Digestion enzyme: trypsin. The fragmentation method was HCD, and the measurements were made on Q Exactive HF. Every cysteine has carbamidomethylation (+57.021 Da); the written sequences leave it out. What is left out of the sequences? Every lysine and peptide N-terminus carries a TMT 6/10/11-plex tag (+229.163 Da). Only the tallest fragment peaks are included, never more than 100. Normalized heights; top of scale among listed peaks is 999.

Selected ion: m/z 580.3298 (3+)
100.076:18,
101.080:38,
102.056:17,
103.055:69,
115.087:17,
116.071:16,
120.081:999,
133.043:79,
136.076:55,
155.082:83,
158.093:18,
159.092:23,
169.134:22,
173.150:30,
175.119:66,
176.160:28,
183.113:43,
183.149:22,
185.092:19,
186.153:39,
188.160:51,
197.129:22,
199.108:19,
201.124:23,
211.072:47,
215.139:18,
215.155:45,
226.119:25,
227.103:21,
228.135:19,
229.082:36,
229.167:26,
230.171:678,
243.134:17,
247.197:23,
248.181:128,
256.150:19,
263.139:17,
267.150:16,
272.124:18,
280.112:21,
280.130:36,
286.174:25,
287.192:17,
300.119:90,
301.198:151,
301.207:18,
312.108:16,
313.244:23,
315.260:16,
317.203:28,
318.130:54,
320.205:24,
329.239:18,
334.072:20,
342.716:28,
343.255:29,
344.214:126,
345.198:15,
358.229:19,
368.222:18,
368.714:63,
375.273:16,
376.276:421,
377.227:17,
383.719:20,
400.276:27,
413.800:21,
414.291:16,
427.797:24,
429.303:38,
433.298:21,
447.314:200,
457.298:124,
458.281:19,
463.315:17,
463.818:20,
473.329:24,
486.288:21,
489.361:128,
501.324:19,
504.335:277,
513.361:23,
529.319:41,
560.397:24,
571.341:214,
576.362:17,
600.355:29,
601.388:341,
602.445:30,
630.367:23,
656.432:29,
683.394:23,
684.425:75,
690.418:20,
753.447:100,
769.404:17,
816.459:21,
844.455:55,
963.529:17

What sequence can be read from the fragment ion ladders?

The neutral mass of the precursor (m/z 580.3298, 3+) is 1737.968 Da.

y-ion series, C-terminus onward, starting at 19.018 (water plus a proton):
y1 376.276: +357.258 = K(+229.16)
y2 447.314: +71.038 = A
y3 504.335: +57.021 = G
y4 601.388: +97.053 = P
MH+ minus the last y ion: 1137.59 = residues left unassigned

Here is the b series, read from the N-terminus and starting from a proton (1.007):
b1 344.214: +343.207 = N with the terminal +229.16
b2 457.298: +113.084 = L/I
b3 571.341: +114.043 = N
b4 684.425: +113.084 = L/I
b5 844.455: +160.030 = C(+57.02)

Across the two ladders, b 844.455 to the complement of y 601.388: 294.14 = maybe F + F

Combined: NLNLC[gap 294.14]PGAK. These steps give only the mass of each gap. Any L could be I.

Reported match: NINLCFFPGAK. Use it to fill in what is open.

Gap 294.14 -> FF (294.137)
Calculated mass 1737.964 Da; observed 1737.968 Da.

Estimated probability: 99%
Matched peaks: 376.28 y1, 447.31 y2, 504.34 y3, 601.39 y4, 301.20 y4++, 344.21 b1, 457.30 b2, 571.34 b3, 684.43 b4, 844.46 b5, 429.30 a2, 656.43 a4, 816.46 a5, 155.08 internal-PG, 226.12 internal-PGA, 228.14 internal-IN, 120.08 immonium F, 133.04 immonium C(cam), 230.17 tag ion